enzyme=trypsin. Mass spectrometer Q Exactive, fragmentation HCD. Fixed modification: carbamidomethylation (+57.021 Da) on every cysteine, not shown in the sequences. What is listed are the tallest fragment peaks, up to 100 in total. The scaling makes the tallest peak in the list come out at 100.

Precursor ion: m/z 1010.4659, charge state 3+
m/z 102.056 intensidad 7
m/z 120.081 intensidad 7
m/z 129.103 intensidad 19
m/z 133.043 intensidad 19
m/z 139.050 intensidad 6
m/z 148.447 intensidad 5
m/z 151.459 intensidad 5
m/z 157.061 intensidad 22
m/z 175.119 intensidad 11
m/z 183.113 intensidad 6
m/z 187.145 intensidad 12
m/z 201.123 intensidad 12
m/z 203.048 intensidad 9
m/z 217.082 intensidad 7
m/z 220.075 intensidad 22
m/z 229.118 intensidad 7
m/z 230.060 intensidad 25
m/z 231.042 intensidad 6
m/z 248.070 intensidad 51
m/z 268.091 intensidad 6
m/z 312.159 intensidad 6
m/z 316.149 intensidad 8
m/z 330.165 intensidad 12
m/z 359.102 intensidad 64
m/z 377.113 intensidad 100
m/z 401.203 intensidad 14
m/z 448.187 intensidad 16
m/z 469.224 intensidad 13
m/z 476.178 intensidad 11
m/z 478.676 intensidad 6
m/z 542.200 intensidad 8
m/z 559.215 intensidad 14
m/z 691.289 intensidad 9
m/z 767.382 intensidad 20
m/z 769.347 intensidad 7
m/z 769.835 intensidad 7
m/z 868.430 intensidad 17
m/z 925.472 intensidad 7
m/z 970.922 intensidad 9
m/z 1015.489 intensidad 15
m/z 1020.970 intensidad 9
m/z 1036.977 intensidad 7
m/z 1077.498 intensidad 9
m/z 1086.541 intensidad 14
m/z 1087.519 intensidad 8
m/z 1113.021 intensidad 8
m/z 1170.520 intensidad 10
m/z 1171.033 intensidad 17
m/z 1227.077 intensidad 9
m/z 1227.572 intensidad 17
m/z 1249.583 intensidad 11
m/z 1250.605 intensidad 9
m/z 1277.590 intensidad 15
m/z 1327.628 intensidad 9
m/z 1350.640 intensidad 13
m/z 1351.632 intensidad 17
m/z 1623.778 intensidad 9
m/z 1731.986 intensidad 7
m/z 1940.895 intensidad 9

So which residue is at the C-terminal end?
R = arginine.

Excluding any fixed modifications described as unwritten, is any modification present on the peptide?
No, none.

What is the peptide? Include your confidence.
CSEVTLDAITSDDSGKTYAFTGQIYMR (0.99)

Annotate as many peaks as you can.
102.056 imm E, 120.081 imm F, 133.043 a1, 175.119 y1, 183.113 internal VT-H2O, 201.123 internal VT, 217.082 internal SE, 220.075 a2, 229.118 internal EV, 230.060 b2-H2O, 248.070 b2, 316.149 internal SEV, 330.165 internal EVT, 359.102 b3-H2O, 377.113 b3, 401.203 internal TLDA, 448.187 a4, 469.224 y3, 476.178 b4, 559.215 b5-H2O, 767.382 y6, 868.430 y7, 1015.489 y8, 1020.970 y18(2+), 1077.498 y19(2+), 1086.541 y9, 1113.021 y20(2+), 1170.520 y21(2+), 1227.077 y22(2+), 1227.572 y22(2+) isotope, 1249.583 y10, 1277.590 y23(2+), 1350.640 y11, 1351.632 y11 isotope

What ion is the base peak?
It is b3 at m/z 377.113: the first 3 residues (CSE), charge 1+.